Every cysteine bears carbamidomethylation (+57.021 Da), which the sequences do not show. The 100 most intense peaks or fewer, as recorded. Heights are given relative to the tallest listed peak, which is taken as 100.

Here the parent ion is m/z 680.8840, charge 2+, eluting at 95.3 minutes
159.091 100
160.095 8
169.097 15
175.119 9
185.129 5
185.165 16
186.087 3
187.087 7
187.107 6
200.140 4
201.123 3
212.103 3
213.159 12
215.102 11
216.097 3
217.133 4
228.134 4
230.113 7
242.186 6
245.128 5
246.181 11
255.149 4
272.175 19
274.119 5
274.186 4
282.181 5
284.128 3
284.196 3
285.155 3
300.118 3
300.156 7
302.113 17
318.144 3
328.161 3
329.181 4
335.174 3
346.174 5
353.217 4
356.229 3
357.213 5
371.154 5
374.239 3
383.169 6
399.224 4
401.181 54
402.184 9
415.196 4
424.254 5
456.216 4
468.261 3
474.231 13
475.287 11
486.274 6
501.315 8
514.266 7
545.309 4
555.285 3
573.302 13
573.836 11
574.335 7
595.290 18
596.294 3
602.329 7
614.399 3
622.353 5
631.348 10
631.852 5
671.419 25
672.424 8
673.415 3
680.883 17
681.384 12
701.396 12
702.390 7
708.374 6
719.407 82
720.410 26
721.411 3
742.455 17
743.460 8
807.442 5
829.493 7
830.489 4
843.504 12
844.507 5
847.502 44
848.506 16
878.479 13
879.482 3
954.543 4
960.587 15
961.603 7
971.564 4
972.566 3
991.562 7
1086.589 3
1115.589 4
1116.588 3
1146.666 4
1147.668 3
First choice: VDWIKPFTQVK
Assignment confidence: 99%
Mods: none
Theoretical neutral mass: 1359.7551 Da
Intensity explained: 65%
Backbone bonds with an ion: 9 of 10
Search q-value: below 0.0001
From protein: Acetyl-coenzyme A synthetase (acs, Q5LSF5)
Protein positions: 51-61
Measured neutral mass: 1359.753 Da
Stretches of unproven order: V10-K11
Annotation:
immonium W 159.09
immonium W isotope 160.10
a2 187.11
int(QV-CO) 200.14
int(TQ-H2O) 212.10
b2 215.10
int(PF-CO) 217.13
int(QV) 228.13
int(TQ) 230.11
int(IK) 242.19
int(PF) 245.13
y2 246.18
int(DW-CO) 274.12
int(DW) 302.11
int(TQV) 329.18
int(PFT) 346.17
y3-H2O 356.23
y3-NH3 357.21
y3 374.24
b3-H2O 383.17
b3 401.18
b3 isotope 402.18
int(DWI) 415.20
y7^2+ 424.25
int(PFTQ) 474.23
y4 475.29
a4 486.27
b4 514.27
int(PFTQV) 573.30
y9^2+ 573.84
y9^2+ isotope 574.34
y5 622.35
y10^2+ 631.35
y10^2+ isotope 631.85
precursor^2+ 680.88
precursor^2+ isotope 681.38
y6-H2O 701.40
y6 719.41
y6 isotope 720.41
y6 2nd isotope 721.41
y7-H2O 829.49
y7-H2O isotope 830.49
y7 847.50
y7 isotope 848.51
y8 960.59
b9 1115.59
b9 isotope 1116.59
y9 1146.67
y9 isotope 1147.67
Apparently also in the isolation window: VLADLEGANADQTAGINIVR (3+, m/z 680.69): y1 175.12, b2 213.16, y2 274.19, b3 284.20, b4 399.22, y4 501.32, y5 614.40, y6 671.42, y7 742.46, y8 843.50, y9 971.56, y10 1086.59

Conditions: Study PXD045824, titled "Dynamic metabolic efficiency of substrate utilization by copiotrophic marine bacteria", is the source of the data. Species in the dataset: Alteromonas macleodii and Ruegeria pomeroyi DSS-3. The sample: strain: DSS-3; material: cells; medium: acetate. The digestion used trypsin. Spectrometer: Orbitrap Fusion.